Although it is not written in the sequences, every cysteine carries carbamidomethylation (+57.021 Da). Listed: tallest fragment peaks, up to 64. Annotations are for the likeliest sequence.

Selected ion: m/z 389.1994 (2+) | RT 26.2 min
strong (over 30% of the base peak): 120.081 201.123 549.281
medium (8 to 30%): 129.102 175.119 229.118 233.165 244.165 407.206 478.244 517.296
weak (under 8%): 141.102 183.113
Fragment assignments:
- y1, 175.119
- a2, 201.123
- b2, 229.118
- y3, 407.206
- y4, 478.244
- y5, 549.281
Likeliest peptide: DLAATMR (98%)
Formula: C31H56N10O11S | Share of listed intensity explained: 73% | Backbone bonds with an ion: 4 of 6 | Order not shown by the fragments: D1-L2, T5-M6

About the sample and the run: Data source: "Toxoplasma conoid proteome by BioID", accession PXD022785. The sample was obtained from Toxoplasma gondii RH. Conditions of this sample: strain: RH Δku80 TATi; material: tachyzoites; treatment: biotin; dose: 150 µM; time: 24 h; medium: ED1 medium in human foreskin fibroblasts; extract: streptavidin pulldown. The peptides come from proteins digested with trypsin. Recorded on Q Exactive.